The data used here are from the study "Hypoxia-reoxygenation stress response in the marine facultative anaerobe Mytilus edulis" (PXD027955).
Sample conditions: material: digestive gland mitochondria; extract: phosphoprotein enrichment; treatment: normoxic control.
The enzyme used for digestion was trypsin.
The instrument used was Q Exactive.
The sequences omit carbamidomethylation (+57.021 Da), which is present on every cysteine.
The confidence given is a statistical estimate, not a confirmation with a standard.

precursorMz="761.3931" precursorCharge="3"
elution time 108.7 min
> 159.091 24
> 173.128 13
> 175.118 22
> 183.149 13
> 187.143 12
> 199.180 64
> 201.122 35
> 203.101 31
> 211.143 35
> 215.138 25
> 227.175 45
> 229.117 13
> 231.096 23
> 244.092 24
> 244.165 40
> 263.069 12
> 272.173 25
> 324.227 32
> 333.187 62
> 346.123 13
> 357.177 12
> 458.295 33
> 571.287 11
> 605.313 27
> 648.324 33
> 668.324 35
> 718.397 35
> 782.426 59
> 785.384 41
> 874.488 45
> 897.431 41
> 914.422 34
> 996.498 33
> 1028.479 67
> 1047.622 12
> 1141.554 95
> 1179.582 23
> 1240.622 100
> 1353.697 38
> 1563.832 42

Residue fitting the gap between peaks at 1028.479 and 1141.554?
Observed 113.075, residue mass 113.084, matched to leucine or isoleucine (L/I).

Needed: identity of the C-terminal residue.
R (arginine).

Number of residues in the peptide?
It contains 20 residues.

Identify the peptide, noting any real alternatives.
{"LLTEDM[Oxidation]PLIVINEHSLDGTR": "99%"}

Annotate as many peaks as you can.
ion	m/z
int(SL-CO)	173.128
y1	175.118
int(PL-CO)	183.149
int(LT-CO)	187.143
a2	199.180
int(SL)	201.122
int(TE-CO)	203.101
int(PL)	211.143
int(LT)	215.138
b2	227.175
int(LD)	229.117
int(TE)	231.096
int(NE)	244.092
int(DM[Oxidation])	263.069
int(PLI)	324.227
y3	333.187
int(TED)	346.123
int(INE)	357.177
y10++	571.287
y6	648.324
y14++	782.426
y7	785.384
y8	914.422
y9	1028.479
y10	1141.554
y11	1240.622
y12	1353.697
y14	1563.832

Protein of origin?
Phospholipid-transporting ATPase (MEDL_10727, A0A8S3QKG6), residues 692 to 711 (not unique: other genes encoding it, 1).

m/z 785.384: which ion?
m/z 785.384 is assigned as y7, that is, the last 7 residues (HSLDGTR), charge 1+.